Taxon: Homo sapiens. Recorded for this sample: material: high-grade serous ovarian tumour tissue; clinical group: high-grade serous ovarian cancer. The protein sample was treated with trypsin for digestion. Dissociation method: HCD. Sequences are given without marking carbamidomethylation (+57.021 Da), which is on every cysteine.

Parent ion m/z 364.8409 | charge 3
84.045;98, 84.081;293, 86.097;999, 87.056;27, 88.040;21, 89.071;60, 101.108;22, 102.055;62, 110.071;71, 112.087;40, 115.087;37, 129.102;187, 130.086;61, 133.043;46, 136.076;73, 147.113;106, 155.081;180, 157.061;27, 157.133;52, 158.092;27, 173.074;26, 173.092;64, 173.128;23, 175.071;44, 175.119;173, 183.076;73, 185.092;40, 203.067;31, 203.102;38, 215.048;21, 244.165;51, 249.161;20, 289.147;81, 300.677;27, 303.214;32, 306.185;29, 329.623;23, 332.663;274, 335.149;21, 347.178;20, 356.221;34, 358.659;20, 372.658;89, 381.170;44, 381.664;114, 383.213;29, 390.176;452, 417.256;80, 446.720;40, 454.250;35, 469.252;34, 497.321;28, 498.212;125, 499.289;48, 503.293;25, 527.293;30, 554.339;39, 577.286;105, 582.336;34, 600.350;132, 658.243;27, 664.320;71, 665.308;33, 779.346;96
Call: EALN(deam)SCNKR
Conf.: 99%
Monoisotopic mass: 1091.5030 Da | Precursor mass error: -1.9 ppm | Intensity explained: 64% | Backbone bonds with an ion: 7 of 8 | Organism: Homo sapiens | Neutral mass: 1091.501 Da
Identified fragments:
175.12,y(1) +R
303.21,y(2) +K
417.26,y(3) +N
577.29,y(4) +C
289.15,y(4)++
664.32,y(5) +S
332.66,y(5)++
779.35,y(6) +N(deam)
390.18,y(6)++
446.72,y(7)++ +L
158.09,y(1)-NH3
381.17,y(6)-H2O++
381.66,y(6)-NH3++
183.08,b(2)-H2O
658.24,b(6)-H2O
102.06,a(1)
173.09,a(2)
175.07,int. N(deam)S-CO
203.07,int. N(deam)S
84.05,Imm-E-H2O
84.08,Imm-K-NH3
86.10,Imm-L/I
87.06,Imm-N
101.11,Imm-K
112.09,Imm-R-NH3
133.04,Imm-C(cam)